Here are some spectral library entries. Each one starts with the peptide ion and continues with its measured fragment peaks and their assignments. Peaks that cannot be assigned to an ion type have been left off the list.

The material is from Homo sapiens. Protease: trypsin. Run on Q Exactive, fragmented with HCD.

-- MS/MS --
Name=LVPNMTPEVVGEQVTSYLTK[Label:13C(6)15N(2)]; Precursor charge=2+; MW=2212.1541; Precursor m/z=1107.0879
136.08:128 (imm(Y))
155.13:98 (y(1))
184.11:85 (internal PN-CO)
185.17:129 (a(2))
199.11:106 (internal TP)
212.10:794 (internal PN)
227.10:105 (internal PE)
256.18:124 (y(2))
326.17:112 (internal PEV)
343.14:592 (internal PNM)
369.26:90 (y(3))
425.24:70 (internal PEVV)
444.19:608 (internal PNMT)
619.35:76 (y(5))
656.34:79 (b(6))
720.41:161 (y(6))
819.46:66 (y(7))
947.54:97 (y(8))
992.51:143 (y(18)-NH3++)
1001.01:290 (y(18)++)
1001.51:403 (y(18)++ isotope)
1133.60:420 (y(10))
1232.66:270 (y(11))
1331.74:97 (y(12))
1557.83:1000 (y(14))
1658.89:153 (y(15))
Match confidence: 99%

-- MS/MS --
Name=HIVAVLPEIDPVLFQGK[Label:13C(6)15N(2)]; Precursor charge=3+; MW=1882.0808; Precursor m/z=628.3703
110.07:358 (imm(H))
120.08:369 (imm(F))
137.12:78 (y(1)-H2O)
169.13:288 (internal PV-CO)
197.13:287 (internal PV)
199.11:344 (internal PE-CO)
201.12:315 (internal ID-CO)
212.15:226 (y(2))
223.16:322 (a(2))
227.10:825 (internal PE)
229.12:177 (internal ID)
251.15:512 (b(2))
310.21:138 (internal VLP)
312.16:171 (internal DPV)
322.20:103 (y(3)-H2O)
323.18:85 (y(3)-NH3)
332.21:165 (b(3)-H2O)
340.21:102 (y(3))
350.22:166 (b(3))
398.75:326 (y(7)++)
421.26:441 (b(4))
455.22:393 (internal PEID)
487.28:393 (y(4))
492.33:152 (a(5))
520.33:909 (b(5))
600.36:391 (y(5))
605.41:134 (a(6))
633.41:1000 (b(6))
699.42:211 (y(6))
796.48:898 (y(7))
859.50:156 (b(8))
911.51:321 (y(8))
1024.58:90 (y(9))
Match confidence: 99%